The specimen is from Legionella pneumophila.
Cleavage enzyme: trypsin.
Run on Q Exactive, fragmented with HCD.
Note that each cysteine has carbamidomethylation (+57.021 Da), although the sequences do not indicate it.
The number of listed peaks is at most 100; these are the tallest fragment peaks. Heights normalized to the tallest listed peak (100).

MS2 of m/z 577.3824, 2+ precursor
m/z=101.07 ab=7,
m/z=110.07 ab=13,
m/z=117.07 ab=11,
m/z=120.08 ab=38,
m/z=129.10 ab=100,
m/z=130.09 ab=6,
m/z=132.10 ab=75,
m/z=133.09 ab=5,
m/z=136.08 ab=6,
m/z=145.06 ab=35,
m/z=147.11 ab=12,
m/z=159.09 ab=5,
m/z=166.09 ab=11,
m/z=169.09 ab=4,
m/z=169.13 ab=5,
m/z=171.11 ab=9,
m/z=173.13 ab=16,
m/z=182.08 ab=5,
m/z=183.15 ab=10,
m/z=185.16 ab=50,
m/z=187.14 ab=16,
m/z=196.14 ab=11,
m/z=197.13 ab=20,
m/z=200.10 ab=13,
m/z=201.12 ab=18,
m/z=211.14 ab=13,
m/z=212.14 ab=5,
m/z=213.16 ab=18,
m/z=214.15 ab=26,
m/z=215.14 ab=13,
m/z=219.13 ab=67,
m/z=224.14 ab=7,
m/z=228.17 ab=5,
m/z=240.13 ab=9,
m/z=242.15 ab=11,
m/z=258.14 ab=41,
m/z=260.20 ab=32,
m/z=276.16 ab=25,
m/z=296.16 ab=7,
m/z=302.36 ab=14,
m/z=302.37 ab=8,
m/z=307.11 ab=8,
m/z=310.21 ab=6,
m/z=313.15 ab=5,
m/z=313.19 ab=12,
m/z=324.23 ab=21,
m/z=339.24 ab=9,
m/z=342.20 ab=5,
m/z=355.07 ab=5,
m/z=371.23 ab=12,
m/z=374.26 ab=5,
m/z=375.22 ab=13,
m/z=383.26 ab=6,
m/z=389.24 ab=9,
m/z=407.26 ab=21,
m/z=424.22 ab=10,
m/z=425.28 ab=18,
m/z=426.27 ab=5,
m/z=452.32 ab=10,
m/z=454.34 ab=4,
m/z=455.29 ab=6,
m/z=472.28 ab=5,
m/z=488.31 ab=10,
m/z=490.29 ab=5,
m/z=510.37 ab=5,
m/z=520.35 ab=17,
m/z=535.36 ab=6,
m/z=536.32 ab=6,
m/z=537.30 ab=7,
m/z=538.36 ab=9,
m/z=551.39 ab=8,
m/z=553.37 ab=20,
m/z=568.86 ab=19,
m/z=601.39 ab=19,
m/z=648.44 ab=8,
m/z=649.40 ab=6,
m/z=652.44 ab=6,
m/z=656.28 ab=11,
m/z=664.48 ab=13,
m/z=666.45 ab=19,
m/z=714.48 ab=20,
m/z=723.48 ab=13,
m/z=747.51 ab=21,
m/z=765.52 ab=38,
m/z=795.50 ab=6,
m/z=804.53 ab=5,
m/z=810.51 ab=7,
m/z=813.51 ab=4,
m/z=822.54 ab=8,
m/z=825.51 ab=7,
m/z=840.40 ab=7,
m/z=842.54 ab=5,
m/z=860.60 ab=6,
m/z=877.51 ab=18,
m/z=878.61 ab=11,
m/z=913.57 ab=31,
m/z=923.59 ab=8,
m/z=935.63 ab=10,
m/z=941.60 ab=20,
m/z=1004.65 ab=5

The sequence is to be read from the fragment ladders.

Converting the precursor at m/z 577.3824 (2+) to neutral mass gives 1152.750 Da.

y ladder (C-terminus first), start = water + proton (19.018):
y1 132.10: +113.08 = L/I
y2 219.13: +87.03 = S
y3 276.16: +57.03 = G
y4 389.24: +113.08 = L/I
y5 490.29: +101.05 = T
y? 813.51: +323.22 = an unassigned stretch
y? 941.60: +128.09 = K
Subtracting the last y ion from MH+: 212.16 = maybe L/I + V; order not shown

b fragments, read from the N-terminus, starting with one proton (1.007):
b2 213.16: +212.15 = maybe L/I + V; order not shown
b? 551.39: +338.23 = an unassigned stretch
b? 664.48: +113.09 = L/I
b? 765.52: +101.04 = T
b? 878.61: +113.09 = L/I
b? 935.63: +57.02 = G
Gap between the last b ion and the whole peptide (MH+, less water): 200.12 = maybe L/I + S, or T + V; order not shown

b 551.39 plus y 813.51 differs from the neutral mass plus two protons by 210.14 = maybe L/I + P; order not shown

The steps fix [212.15]K[210.14]LTLGSL, where a mass stands for residues that they leave open. Each L may be isoleucine.

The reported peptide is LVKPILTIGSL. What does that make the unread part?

212.15: LV, 212.152 by calculation
210.14: PI, 210.137 by calculation
Calculated mass 1152.748 Da; observed 1152.750 Da.

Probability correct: 0.99
What each peak is: y1 (132.10); a2 (185.16); y2-H2O (201.12); b2 (213.16); y2 (219.13); y3-H2O (258.14); y3 (276.16); b3-NH3 (324.23); int(KPI) (339.24); y4-H2O (371.23); b7-H2O(2+) (374.26); b7(2+) (383.26); y4 (389.24); int(PILT) (425.28); int(KPIL) (452.32); y5-H2O (472.28); y5 (490.29); int(PILTI) (538.36); b5 (551.39); b6 (664.48); b7-H2O (747.51); b7 (765.52); y8-H2O (795.50); y8 (813.51); b8-H2O (860.60); b8 (878.61); y9-H2O (923.59); b9 (935.63); y9 (941.60); b10-H2O (1004.65)